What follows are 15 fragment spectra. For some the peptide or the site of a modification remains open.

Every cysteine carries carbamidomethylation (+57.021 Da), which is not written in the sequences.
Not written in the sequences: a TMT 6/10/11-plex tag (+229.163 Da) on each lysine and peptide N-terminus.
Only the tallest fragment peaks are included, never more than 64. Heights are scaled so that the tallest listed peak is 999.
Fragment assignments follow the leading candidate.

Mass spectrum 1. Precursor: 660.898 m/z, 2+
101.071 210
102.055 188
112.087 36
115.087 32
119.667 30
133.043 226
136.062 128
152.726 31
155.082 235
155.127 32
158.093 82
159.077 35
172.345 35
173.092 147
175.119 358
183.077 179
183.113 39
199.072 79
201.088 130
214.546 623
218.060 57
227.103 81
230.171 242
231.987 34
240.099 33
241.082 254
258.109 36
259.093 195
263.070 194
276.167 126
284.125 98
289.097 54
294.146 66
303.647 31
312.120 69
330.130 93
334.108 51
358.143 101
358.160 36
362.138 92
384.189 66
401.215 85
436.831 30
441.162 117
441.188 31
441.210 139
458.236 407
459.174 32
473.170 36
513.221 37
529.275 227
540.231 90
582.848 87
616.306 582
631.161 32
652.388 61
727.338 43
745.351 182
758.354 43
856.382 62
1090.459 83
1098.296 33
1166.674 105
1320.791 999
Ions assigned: nothing assigned
Best hit: no confident match

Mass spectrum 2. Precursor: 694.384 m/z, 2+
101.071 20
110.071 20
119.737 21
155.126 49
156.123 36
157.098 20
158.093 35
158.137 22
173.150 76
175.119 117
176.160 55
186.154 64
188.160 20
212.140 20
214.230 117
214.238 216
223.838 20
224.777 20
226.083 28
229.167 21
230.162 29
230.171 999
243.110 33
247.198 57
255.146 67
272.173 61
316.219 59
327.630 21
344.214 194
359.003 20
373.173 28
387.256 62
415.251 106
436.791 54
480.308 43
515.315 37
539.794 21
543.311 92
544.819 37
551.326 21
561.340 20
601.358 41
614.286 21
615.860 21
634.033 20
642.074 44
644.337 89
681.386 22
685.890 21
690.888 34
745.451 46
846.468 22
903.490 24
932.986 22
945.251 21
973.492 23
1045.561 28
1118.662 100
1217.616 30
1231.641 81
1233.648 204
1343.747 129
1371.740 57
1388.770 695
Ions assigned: nothing assigned
Best hit: unidentified

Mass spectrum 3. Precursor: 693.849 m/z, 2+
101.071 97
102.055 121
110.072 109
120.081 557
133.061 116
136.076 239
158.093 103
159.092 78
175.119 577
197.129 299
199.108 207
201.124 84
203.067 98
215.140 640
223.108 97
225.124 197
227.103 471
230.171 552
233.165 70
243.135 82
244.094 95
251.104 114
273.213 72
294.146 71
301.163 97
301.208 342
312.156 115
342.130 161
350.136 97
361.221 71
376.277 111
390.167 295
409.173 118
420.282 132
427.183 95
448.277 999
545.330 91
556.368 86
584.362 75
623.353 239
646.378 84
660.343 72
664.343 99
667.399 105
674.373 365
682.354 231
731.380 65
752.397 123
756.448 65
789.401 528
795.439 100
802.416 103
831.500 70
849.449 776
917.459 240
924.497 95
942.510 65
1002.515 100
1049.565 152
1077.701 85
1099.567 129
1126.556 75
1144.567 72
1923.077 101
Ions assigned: nothing assigned
Best hit: none found

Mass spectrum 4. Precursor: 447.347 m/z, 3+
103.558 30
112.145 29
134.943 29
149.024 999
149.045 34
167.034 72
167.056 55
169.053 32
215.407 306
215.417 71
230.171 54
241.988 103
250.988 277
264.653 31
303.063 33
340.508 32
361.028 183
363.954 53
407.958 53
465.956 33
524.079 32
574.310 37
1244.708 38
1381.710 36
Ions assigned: nothing assigned
Best hit: no peptide assigned

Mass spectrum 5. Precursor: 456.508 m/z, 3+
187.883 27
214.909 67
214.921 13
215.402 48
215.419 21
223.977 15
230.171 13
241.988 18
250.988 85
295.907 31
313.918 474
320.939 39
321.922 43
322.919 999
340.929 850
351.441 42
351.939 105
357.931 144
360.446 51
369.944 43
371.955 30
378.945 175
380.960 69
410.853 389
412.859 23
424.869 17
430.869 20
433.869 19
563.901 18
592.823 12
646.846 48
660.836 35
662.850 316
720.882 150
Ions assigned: nothing assigned
Best hit: unidentified

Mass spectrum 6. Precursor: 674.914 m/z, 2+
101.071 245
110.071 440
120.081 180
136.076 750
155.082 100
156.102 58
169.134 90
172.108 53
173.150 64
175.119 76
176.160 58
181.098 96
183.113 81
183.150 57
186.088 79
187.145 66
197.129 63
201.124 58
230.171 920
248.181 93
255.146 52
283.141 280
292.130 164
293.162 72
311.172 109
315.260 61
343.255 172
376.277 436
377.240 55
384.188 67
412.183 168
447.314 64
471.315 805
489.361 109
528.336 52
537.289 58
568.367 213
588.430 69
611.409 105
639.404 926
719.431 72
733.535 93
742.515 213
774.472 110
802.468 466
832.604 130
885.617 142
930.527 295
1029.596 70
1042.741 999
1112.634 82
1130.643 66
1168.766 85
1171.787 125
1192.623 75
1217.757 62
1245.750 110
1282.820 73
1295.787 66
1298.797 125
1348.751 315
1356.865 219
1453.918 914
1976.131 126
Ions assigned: nothing assigned
Best hit: unidentified

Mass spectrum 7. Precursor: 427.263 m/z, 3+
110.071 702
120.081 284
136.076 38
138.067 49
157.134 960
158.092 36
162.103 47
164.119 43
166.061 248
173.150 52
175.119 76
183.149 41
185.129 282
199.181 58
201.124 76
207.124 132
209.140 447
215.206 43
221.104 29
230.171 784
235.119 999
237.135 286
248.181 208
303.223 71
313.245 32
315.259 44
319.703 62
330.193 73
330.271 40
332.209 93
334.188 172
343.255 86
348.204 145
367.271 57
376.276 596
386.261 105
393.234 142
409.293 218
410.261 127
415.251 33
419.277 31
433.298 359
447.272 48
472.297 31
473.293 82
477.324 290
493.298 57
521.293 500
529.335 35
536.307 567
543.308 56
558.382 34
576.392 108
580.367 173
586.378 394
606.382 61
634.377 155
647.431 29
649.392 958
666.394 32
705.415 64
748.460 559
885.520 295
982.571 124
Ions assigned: nothing assigned
Best hit: unidentified

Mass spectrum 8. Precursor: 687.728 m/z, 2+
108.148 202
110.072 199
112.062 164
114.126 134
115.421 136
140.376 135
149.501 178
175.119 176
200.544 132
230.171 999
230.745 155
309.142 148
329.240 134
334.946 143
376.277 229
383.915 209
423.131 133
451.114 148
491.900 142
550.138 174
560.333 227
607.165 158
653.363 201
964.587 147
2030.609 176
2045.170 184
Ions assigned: nothing assigned
Best hit: none found

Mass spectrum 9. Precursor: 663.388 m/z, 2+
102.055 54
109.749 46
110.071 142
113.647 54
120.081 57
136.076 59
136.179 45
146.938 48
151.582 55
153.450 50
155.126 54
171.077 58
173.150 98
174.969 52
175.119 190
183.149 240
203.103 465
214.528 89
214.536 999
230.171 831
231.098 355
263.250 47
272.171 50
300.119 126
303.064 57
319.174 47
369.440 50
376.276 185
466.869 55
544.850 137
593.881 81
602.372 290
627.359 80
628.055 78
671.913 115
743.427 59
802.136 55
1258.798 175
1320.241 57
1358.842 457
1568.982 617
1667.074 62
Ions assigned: nothing assigned
Best hit: unknown

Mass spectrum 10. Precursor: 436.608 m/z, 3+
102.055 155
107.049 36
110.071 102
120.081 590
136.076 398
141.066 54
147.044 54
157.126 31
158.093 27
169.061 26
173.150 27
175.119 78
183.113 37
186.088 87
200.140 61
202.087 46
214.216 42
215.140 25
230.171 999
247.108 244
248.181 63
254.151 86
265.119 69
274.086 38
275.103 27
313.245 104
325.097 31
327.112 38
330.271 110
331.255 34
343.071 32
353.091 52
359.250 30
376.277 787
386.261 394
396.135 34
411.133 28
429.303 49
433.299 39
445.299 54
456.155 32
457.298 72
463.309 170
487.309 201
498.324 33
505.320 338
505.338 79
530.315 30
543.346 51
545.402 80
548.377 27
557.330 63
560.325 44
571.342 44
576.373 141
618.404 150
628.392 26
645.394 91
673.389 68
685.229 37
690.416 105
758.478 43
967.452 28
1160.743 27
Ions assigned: nothing assigned
Best hit: unassigned

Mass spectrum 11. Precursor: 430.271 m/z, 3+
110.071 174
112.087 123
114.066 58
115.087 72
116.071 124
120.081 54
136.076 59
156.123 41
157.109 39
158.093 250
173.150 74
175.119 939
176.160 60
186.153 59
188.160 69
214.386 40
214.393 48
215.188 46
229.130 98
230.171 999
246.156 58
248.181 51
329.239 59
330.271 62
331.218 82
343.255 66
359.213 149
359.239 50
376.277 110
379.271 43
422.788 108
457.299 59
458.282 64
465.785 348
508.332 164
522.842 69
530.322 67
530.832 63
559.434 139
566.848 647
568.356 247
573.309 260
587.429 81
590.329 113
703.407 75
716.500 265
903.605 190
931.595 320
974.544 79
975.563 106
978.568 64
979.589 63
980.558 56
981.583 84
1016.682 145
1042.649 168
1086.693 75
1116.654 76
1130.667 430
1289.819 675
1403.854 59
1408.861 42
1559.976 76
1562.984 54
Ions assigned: 112.09 -> R-NH3 immonium; 157.11 -> y1-H2O; 158.09 -> y1-NH3; 175.12 -> y1; 229.13 -> y2-NH3; 230.17 -> cleaved tag; 246.16 -> y2; 331.22 -> a1; 359.21 -> b1; 359.24 -> y3; 458.28 -> b2; 465.79 -> b4++; 573.31 -> b3; 716.50 -> y4
Best hit: EVDKLAR (confidence 0.95)
Calculated monoisotopic mass: 1287.7916 Da | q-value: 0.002 | Order not fixed by the main ion series: none

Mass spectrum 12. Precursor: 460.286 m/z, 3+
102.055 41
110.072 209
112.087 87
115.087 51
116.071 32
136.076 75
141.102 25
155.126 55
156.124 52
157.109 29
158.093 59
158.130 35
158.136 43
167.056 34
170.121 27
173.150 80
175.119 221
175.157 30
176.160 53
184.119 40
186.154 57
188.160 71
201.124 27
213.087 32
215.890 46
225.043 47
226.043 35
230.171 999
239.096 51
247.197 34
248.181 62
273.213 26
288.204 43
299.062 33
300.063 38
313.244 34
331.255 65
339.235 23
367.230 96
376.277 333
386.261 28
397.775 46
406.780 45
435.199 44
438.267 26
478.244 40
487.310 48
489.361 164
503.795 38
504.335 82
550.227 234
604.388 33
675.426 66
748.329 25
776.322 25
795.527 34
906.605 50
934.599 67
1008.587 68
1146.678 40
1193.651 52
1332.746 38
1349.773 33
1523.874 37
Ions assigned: nothing assigned
Best hit: no confident match

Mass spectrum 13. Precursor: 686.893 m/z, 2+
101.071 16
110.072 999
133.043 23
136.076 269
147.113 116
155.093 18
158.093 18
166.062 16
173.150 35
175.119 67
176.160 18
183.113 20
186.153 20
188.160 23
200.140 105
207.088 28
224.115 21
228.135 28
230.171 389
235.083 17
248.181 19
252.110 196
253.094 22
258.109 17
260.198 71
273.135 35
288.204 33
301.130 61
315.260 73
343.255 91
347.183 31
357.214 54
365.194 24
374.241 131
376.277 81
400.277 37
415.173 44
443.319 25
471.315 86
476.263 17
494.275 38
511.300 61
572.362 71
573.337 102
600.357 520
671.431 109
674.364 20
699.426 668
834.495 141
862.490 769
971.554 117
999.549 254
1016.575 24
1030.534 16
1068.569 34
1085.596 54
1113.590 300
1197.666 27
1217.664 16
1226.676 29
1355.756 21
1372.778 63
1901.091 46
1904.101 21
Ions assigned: nothing assigned
Best hit: none found

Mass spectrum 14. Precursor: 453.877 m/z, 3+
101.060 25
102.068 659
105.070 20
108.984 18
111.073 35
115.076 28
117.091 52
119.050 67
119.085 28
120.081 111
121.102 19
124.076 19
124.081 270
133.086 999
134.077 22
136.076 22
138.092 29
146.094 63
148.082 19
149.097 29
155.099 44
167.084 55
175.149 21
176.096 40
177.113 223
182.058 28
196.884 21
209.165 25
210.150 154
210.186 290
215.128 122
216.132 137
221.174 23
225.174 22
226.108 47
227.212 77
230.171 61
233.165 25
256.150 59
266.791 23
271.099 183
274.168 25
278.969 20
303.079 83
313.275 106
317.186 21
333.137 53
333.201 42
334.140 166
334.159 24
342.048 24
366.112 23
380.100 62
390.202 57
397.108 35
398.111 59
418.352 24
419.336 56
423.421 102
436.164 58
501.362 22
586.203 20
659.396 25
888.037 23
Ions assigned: nothing assigned
Best hit: unknown

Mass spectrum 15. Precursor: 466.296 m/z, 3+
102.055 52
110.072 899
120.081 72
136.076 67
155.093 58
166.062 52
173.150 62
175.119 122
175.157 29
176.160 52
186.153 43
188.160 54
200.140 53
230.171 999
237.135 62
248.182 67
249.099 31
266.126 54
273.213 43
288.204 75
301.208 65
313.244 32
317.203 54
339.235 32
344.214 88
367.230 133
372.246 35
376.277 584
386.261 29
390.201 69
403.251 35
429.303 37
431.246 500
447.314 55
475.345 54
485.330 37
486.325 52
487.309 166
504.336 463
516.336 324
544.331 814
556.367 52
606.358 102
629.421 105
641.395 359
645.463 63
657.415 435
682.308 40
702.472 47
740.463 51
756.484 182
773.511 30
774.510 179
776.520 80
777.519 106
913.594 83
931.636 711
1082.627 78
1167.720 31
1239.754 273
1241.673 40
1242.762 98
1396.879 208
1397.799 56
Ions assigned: 110.07 -> H immonium; 230.17 -> cleaved tag; 237.14 -> int(VH); 266.13 -> int(HQ); 317.20 -> b1; 376.28 -> y1; 403.25 -> a2; 431.25 -> b2; 486.33 -> y2-H2O; 487.31 -> y2-NH3; 504.34 -> y2; 516.34 -> a3; 544.33 -> b3; 629.42 -> a4; 641.40 -> y3; 657.42 -> b4; 740.46 -> y4; 756.48 -> b5; 1396.88 -> precursor
Best hit: SNLIVHQK (confidence 0.95)
Calculated monoisotopic mass: 1395.8604 Da | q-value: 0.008 | Order not fixed by the main ion series: none

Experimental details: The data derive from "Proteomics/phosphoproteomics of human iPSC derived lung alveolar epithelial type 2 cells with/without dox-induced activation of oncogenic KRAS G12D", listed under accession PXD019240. Species of origin: Homo sapiens. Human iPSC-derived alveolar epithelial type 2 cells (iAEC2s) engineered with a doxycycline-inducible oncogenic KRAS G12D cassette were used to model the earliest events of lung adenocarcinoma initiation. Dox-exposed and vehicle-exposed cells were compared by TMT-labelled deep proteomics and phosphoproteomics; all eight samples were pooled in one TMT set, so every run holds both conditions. Proteolytic enzyme: trypsin. Data acquired on Q Exactive HF-X. The peak lists were processed by MaxQuant, which moves fragments of known charge to their 1+ m/z.